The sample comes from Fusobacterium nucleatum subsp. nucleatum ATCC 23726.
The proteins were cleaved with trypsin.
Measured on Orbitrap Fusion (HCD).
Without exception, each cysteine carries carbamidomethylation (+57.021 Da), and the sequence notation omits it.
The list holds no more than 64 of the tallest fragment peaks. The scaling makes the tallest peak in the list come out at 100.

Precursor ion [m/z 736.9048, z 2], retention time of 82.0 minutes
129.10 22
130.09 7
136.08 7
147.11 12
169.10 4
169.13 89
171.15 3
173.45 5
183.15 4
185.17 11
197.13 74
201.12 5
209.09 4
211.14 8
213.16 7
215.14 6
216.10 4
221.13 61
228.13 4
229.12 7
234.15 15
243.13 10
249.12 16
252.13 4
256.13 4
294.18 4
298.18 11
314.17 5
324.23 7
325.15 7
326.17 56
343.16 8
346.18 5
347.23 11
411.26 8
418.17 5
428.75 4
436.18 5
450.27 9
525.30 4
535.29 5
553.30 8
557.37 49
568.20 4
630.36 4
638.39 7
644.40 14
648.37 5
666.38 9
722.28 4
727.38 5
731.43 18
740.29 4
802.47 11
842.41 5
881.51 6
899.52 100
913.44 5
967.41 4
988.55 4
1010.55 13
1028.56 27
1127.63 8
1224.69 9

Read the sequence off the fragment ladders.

With a charge of 2+, the precursor at m/z 736.9048 amounts to 1471.795 Da as a neutral molecule.

y ions in order from the C-terminus, measured from water plus a proton (19.018):
y1 147.11: +128.09 = K
y2 234.15: +87.04 = S
y3 347.23: +113.08 = L/I
y5 557.37: +210.14 = possibly L/I + P (order not shown)
y6 644.40: +87.03 = S
y7 731.43: +87.03 = S
y8 802.47: +71.04 = A
y9 899.52: +97.05 = P
y10 1028.56: +129.04 = E
y11 1127.63: +99.07 = V
y12 1224.69: +97.06 = P
What is left from the last y ion to MH+: 248.11 = possibly F + T (order not shown)

The b series is read from the N-terminus and starts from a proton (1.007):
b2 249.12: +248.11 = possibly F + T (order not shown)
b3 346.18: +97.06 = P

What the steps support is [248.11]PVEPASS[210.14]LSK; they leave the rest open. Read L as L or I.

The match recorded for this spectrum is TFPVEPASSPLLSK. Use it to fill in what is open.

TF weighs 248.116, for the gap of 248.11.
PL weighs 210.137, for the gap of 210.14.
Total: 1471.792 Da calculated, 1471.795 Da from the precursor.

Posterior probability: 99%
Matched peaks: 129.10: y1-H2O; 130.09: y1-NH3; 147.11: y1; 169.10: PA internal; 169.13: PV-CO internal; 183.15: PL-CO internal; 197.13: PV internal; 201.12: LS internal; 211.14: PL internal; 221.13: a2; 229.12: VE internal; 234.15: y2; 249.12: b2; 256.13: PAS internal; 298.18: SPL internal; 324.23: PLL internal; 326.17: PVE internal; 343.16: PASS internal; 346.18: b3; 347.23: y3; 411.26: SPLL internal; 450.27: y9^2; 553.30: PASSPL internal; 557.37: y5; 644.40: y6; 731.43: y7; 802.47: y8; 881.51: y9-H2O; 899.52: y9; 1010.55: y10-H2O; 1028.56: y10; 1127.63: y11; 1224.69: y12